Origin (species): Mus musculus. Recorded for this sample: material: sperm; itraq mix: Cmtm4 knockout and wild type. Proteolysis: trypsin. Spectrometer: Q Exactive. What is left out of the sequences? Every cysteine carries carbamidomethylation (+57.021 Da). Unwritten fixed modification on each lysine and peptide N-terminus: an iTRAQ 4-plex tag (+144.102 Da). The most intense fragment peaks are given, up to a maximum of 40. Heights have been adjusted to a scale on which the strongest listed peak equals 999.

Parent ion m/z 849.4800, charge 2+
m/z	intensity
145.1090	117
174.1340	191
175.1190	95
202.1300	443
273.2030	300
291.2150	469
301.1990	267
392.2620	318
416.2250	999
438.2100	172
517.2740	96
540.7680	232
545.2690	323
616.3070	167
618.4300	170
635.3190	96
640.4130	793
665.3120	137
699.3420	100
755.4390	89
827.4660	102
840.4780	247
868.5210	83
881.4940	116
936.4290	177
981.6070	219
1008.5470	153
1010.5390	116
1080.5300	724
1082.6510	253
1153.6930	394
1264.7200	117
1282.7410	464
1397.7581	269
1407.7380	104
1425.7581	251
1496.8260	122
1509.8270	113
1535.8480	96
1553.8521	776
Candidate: GVDEATIIDILTK and a sodium ion in place of a proton (+21.982 Da), position not fixed by the fragments [fairly high, 90%]
Protein: Annexin A1 (Anxa1, P10107)
Location: 59-71
Neutral mass: 1696.945 Da
Fragment annotation: {"b3": 416.2250, "b9": 1080.5300, "y1": 291.2150, "y10": 1282.7410, "b1": 202.1300, "y9": 1153.6930, "b4": 545.2690, "y2": 392.2620, "a2": 273.2030, "y11": 1397.7581, "b2": 301.1990, "y8": 1082.6510, "prec-H2O 2+": 840.4780, "y7": 981.6070, "a1": 174.1340, "y4": 618.4300, "b5": 616.3070, "y12": 1496.8260, "cleaved tag": 145.1090, "y10-H2O": 1264.7200, "b12": 1407.7380, "b6-H2O": 699.3420, "a4": 517.2740, "y5": 755.4390, "y6": 868.5210}